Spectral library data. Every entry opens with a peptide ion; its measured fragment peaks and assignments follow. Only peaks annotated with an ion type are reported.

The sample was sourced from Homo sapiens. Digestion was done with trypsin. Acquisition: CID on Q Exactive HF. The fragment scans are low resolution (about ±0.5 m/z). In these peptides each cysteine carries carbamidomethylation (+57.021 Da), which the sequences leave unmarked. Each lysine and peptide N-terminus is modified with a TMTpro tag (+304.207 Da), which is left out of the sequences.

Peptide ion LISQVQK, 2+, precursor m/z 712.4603
m/z = 390.30 | int = 34 | annotation = a(1)
m/z = 418.28 | int = 88 | annotation = b(1)
m/z = 451.33 | int = 67 | annotation = y(1)
m/z = 452.33 | int = 15 | annotation = y(1) M+1
m/z = 503.37 | int = 12 | annotation = a(2)
m/z = 531.39 | int = 74 | annotation = b(2)
m/z = 562.32 | int = 26 | annotation = y(2)-NH3
m/z = 579.36 | int = 52 | annotation = y(2)
m/z = 618.39 | int = 23 | annotation = b(3)
m/z = 678.46 | int = 49 | annotation = y(3)
m/z = 679.50 | int = 18 | annotation = y(3) M+1
m/z = 703.41 | int = 34 | annotation = prec-H2O^2+
m/z = 746.48 | int = 37 | annotation = b(4)
m/z = 806.58 | int = 23 | annotation = y(4)
m/z = 845.53 | int = 58 | annotation = b(5)
m/z = 846.60 | int = 12 | annotation = b(5) M+1
m/z = 893.52 | int = 100 | annotation = y(5)
m/z = 894.47 | int = 18 | annotation = y(5) M+1
m/z = 973.56 | int = 42 | annotation = b(6)
m/z = 989.65 | int = 11 | annotation = y(6)-NH3
m/z = 1006.59 | int = 80 | annotation = y(6)
m/z = 1007.60 | int = 15 | annotation = y(6) M+1
Confidence: almost certain, 99%